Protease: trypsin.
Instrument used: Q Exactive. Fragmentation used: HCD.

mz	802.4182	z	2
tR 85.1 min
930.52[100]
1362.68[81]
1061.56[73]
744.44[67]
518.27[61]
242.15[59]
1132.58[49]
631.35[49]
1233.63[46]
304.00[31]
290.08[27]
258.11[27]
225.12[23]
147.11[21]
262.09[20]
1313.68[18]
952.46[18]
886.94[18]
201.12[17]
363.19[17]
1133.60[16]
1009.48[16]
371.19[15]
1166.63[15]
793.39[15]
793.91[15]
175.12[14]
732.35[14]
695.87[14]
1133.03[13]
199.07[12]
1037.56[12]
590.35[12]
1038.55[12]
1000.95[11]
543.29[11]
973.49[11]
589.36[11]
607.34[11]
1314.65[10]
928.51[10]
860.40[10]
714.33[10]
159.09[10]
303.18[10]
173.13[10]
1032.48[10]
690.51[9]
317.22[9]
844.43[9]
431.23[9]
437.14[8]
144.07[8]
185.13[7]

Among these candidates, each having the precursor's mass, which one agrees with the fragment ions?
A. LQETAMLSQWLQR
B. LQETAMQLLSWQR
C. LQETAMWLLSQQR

Answer: C
The b and y ion matches total 10 for A, 10 for B and 15 for C.

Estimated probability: 0.99
Labelled peaks:
930.52 → y_7
1362.68 → y_11
1061.56 → y_8
744.44 → y_6
518.27 → y_4
242.15 → b_2
1132.58 → y_9
631.35 → y_5
1233.63 → y_10
258.11 → int(QE)
225.12 → b_2-NH3
201.12 → int(LS)
371.19 → b_3
793.91 → precursor-NH3²⁺
175.12 → y_1
973.49 → b_8
860.40 → b_7
159.09 → immonium W
303.18 → y_2
173.13 → int(LS-CO)
431.23 → y_3